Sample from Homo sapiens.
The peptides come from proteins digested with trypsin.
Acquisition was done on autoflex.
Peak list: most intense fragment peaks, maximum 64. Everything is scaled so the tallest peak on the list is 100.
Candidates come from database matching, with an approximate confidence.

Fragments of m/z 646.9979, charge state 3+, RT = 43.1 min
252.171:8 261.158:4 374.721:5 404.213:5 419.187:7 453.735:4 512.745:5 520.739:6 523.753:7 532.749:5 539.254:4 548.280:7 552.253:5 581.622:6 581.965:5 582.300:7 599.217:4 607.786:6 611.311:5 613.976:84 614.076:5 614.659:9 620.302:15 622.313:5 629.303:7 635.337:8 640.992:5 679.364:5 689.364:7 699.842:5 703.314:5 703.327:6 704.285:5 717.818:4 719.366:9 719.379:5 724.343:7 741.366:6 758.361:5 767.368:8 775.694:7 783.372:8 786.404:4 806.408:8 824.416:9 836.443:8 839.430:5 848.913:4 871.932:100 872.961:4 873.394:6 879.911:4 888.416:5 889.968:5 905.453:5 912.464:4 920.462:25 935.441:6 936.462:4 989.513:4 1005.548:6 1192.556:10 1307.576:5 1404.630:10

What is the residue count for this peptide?
A total of 18 residues.

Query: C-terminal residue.
K = lysine.

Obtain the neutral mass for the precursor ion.
Result 1937.972 Da; calc: (m/z − 1.00728) × 3.

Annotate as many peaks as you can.
y5 620.30; y6 719.38; y7 806.41; y8 935.44; y9++ 532.75; y11 1192.56; y12 1307.58; y13 1404.63; y16++ 871.93; y16+++ 581.62; y17++ 920.46; y17+++ 613.98; b16++ 839.43; y10-H2O++ 552.25; parent-H2O+++ 640.99

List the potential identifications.
VPPIKPN[+0.9840]AGEESVMNLDK [confident]